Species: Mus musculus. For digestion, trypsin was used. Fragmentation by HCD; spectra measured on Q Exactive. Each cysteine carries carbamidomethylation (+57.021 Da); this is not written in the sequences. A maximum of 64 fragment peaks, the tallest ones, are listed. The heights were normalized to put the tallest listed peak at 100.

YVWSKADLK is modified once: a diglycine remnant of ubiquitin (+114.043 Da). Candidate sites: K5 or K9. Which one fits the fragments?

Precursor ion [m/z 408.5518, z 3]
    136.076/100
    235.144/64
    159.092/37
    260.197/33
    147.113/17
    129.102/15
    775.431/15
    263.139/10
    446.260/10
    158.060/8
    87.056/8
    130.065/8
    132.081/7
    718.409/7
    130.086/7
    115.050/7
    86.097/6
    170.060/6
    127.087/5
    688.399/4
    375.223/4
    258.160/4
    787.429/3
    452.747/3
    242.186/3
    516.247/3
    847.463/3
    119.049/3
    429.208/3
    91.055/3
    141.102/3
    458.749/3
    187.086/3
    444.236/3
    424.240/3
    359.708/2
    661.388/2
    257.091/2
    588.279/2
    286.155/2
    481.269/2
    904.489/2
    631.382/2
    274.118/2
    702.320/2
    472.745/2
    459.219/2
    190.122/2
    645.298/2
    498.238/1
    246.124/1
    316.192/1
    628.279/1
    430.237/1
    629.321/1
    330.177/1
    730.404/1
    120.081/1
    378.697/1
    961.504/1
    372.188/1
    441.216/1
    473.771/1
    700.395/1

Modification at K5 explains y1 at 147.113, y2 at 260.197 and y4 at 446.260; modification at K9 does not. With the modification at K5, the peptide reads YVWSK[GG]ADLK.

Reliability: 99%
Peak labels: 147.113 y1 | 260.197 y2 | 375.223 y3 | 446.260 y4 | 688.399 y5 | 775.431 y6 | 961.504 y7 | 263.139 b2 | 129.102 y1-H2O | 130.086 y1-NH3 | 242.186 y2-H2O | 472.745 y7-NH3++ | 235.144 a2 | 246.124 int WS-CO | 258.160 int VW-CO | 274.118 int WS | 286.155 int VW | 330.177 int SK[GG] | 429.208 int K[GG]AD | 86.097 imm. L/I | 136.076 imm. Y | 159.092 imm. W